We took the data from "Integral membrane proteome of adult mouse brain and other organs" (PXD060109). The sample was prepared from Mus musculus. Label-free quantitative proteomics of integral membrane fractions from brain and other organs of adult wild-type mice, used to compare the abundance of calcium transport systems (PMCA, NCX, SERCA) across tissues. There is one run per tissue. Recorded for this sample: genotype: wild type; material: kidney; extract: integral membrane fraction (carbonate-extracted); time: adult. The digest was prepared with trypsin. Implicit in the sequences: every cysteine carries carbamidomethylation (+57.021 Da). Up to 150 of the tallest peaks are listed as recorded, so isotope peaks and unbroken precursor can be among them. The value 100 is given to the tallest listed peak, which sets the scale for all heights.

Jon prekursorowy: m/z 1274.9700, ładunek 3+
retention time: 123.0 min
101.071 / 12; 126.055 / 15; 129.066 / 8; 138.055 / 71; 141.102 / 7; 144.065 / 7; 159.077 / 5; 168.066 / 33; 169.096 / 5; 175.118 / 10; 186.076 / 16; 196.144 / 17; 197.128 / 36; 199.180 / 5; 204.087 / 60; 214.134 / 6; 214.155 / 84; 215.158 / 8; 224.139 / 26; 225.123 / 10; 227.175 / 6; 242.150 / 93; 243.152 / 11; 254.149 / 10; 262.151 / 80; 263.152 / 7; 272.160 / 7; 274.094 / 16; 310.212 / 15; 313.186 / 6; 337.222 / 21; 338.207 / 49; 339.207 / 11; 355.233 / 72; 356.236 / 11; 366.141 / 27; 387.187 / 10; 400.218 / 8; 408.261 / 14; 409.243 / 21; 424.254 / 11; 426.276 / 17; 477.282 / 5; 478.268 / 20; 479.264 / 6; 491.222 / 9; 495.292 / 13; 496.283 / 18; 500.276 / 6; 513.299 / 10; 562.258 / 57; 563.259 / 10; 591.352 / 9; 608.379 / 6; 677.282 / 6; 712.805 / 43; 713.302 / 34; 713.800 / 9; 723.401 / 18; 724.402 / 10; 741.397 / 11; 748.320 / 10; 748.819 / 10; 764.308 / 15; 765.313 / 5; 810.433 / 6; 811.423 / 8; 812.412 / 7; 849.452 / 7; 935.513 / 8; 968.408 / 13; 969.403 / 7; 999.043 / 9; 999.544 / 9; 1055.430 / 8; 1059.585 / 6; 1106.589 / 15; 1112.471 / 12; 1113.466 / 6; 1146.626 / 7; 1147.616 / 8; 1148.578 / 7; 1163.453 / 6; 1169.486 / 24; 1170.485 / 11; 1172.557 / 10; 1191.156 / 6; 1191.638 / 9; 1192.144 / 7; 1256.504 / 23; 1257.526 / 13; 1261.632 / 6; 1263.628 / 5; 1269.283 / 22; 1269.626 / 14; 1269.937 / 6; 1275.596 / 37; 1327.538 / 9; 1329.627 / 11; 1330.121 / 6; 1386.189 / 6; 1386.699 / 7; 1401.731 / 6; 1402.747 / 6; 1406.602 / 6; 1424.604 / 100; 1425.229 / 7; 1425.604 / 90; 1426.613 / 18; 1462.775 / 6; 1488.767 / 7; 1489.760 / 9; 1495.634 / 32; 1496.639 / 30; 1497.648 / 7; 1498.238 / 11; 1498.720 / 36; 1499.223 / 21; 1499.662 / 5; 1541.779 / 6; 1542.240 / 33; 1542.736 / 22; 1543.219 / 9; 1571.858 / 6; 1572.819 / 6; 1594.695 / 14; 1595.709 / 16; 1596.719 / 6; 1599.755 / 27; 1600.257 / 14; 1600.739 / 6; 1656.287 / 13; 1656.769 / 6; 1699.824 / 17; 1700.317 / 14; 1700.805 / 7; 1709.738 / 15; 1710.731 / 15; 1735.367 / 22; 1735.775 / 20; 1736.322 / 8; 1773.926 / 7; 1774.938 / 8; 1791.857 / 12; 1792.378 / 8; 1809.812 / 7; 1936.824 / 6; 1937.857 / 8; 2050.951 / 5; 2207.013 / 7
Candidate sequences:
  QLIASLDSPQLSQVHGVIQVDVAPASGGSGFSDAGGDSR [99%]
Formula: C162H260N48O59
Error: +1.6 ppm
Matched intensity: 62%
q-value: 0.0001
Observed mass: 3821.888 Da
Stretches of unproven order: Q1-L2, L6-S8, P9-V17, Q19-V20, G30-F31, G35-D37
Fragment ions: y1+ at 175.118 | y2+ at 262.151 | y5+ at 491.222 | y6+ at 562.258 | y7+ at 677.282 | y8+ at 764.308 | y10+ at 968.408 | y11+ at 1055.430 | y12+ at 1112.471 | y13+ at 1169.486 | y14+ at 1256.504 | y15+ at 1327.538 | y16+ at 1424.604 | y16++ at 712.805 | y17+ at 1495.634 | y17++ at 748.320 | y18+ at 1594.695 | y19+ at 1709.738 | y21+ at 1936.824 | y31++ at 1498.238 | b2+ at 242.150 | b3+ at 355.233 | b4+ at 426.276 | b5+ at 513.299 | b17+ at 1773.926 | y16-H2O+ at 1406.602 | b2-H2O+ at 224.139 | b2-NH3+ at 225.123 | b3-H2O+ at 337.222 | b3-NH3+ at 338.207 | b4-H2O+ at 408.261 | b4-NH3+ at 409.243 | b5-H2O+ at 495.292 | b5-NH3+ at 496.283 | b6-H2O+ at 608.379 | b7-H2O+ at 723.401 | b8-H2O+ at 810.433 | b8-NH3+ at 811.423 | b14-H2O+ at 1462.775 | b18-NH3++ at 935.513 | b19-H2O++ at 999.043 | b21-NH3++ at 1106.589 | b23-H2O++ at 1191.156 | b23-NH3++ at 1191.638 | a1+ at 101.071 | a2+ at 214.155 | precursor-NH3+++ at 1269.283 | internal AG at 129.066 | internal AP-CO at 141.102 | internal AS at 159.077 | internal AP at 169.096 | internal LI-CO at 199.180 | internal LI at 227.175 | internal IAS-H2O at 254.149 | internal IAS at 272.160 | internal ASLD at 387.187 | a2+ isotope at 215.158 | b2+ isotope at 243.152 | y2+ isotope at 263.152 | b3-NH3+ isotope at 339.207 | b3+ isotope at 356.236 | y6+ isotope at 563.259 | y16++ isotope at 713.302 | y16++ 2nd isotope at 713.800 | b7-H2O+ isotope at 724.402 | y17++ isotope at 748.819 | y8+ isotope at 765.313 | y10+ isotope at 969.403 | b19-H2O++ isotope at 999.544 | y12+ isotope at 1113.466 | y13+ isotope at 1170.485 | b23-NH3++ isotope at 1192.144 | precursor-NH3+++ isotope at 1269.626 | y16+ isotope at 1425.604 | y16+ 2nd isotope at 1426.613 | y17+ isotope at 1496.639 | y17+ 2nd isotope at 1497.648 | y18+ isotope at 1595.709 | y18+ 2nd isotope at 1596.719 | y19+ isotope at 1710.731 | b17+ isotope at 1774.938